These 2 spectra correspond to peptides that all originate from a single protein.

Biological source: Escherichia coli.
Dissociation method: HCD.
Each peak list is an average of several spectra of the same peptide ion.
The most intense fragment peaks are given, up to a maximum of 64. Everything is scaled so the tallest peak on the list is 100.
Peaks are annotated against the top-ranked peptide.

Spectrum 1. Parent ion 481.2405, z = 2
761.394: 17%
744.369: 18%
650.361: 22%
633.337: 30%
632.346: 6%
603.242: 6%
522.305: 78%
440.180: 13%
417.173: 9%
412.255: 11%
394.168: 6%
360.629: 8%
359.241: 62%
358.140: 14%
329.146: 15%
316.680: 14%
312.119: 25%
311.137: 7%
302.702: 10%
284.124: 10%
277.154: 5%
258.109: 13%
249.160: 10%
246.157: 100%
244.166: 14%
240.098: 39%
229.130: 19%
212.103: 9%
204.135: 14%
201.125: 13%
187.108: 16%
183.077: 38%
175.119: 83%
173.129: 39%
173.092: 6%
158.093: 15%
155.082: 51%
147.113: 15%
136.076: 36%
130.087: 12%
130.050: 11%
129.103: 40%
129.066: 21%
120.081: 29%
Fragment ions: 136.076 = imm. Y, 155.082 = a2, 158.093 = y1-NH3, 175.119 = y1, 183.077 = b2, 229.130 = y2-NH3, 240.098 = int. EQ-H2O, 246.157 = y2, 249.160 = int. YI-CO, 258.109 = int. EQ, 277.154 = int. YI, 284.124 = a3, 311.137 = int. AEQ-H2O, 312.119 = b3, 329.146 = int. AEQ, 359.241 = y3, 440.180 = b4, 522.305 = y4, 603.242 = b5, 633.337 = y5-NH3, 650.361 = y5, 761.394 = y6-H2O
Peptide: E[Glu->pyro-Glu]AEQYIAR
ID confidence: high

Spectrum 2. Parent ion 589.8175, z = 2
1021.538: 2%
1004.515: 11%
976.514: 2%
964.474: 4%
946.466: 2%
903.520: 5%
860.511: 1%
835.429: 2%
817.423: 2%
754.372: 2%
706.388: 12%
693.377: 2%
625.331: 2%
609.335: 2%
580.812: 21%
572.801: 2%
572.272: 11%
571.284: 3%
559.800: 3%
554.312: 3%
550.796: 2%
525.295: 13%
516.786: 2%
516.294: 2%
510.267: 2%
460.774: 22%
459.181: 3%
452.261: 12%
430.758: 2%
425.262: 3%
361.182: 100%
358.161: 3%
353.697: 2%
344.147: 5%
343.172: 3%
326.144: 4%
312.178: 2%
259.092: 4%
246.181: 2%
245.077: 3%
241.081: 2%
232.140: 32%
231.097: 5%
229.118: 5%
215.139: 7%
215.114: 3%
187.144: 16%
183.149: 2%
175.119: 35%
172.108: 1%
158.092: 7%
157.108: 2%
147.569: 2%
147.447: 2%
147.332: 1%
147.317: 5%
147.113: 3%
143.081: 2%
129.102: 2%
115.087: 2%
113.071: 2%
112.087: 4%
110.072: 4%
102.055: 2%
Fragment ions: 102.055 = a1, 110.072 = imm. H, 112.087 = imm. R-NH3, 157.108 = y1-H2O, 158.092 = y1-NH3, 175.119 = y1, 231.097 = a2, 241.081 = b2-H2O, 259.092 = b2, 312.178 = y2, 425.262 = y3, 452.261 = y7-NH3^2, 460.774 = y7^2, 516.294 = y8-H2O^2, 516.786 = y8-NH3^2, 525.295 = y8^2, 580.812 = parent-H2O^2, 625.331 = b5, 693.377 = y5-NH3, 754.372 = b6, 903.520 = y7-NH3, 976.514 = a8, 1004.515 = b8
Peptide: EEPIRELHR
ID confidence: high

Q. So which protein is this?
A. Inducible lysine decarboxylase (cadA, P0A9H3).

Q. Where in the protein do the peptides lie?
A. EEPIRELHR (16-24), EAEQYIAR (199-206).

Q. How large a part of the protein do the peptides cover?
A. 17 of 715 amino acid residues (2%).